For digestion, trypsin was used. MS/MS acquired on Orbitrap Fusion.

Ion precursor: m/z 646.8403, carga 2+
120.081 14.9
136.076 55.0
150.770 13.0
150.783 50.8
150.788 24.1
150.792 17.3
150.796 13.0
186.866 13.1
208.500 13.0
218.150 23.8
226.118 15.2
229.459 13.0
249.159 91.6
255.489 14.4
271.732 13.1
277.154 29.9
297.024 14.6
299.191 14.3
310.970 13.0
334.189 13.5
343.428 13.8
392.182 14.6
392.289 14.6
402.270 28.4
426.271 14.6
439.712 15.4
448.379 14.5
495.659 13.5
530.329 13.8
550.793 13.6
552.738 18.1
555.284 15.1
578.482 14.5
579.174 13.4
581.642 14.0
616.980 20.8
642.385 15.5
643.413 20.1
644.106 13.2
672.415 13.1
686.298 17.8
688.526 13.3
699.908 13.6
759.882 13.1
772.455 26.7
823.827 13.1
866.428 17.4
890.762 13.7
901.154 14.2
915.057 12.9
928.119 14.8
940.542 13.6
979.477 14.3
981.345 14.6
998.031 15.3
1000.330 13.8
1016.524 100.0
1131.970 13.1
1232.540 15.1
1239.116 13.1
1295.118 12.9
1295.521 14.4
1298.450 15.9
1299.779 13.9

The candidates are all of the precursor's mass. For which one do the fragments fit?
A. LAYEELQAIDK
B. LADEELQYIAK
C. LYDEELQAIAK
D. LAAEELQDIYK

Answer: C
Looking at matched b and y ions, we get 0 for A, 1 for B, 8 for C and 0 for D.

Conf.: 99%
Annotated peaks: 136.076 imm Y, 218.150 y2, 249.159 a2, 277.154 b2, 392.182 b3, 402.270 y4, 426.271 internal LQAI, 530.329 y5, 643.413 y6, 772.455 y7, 1016.524 y9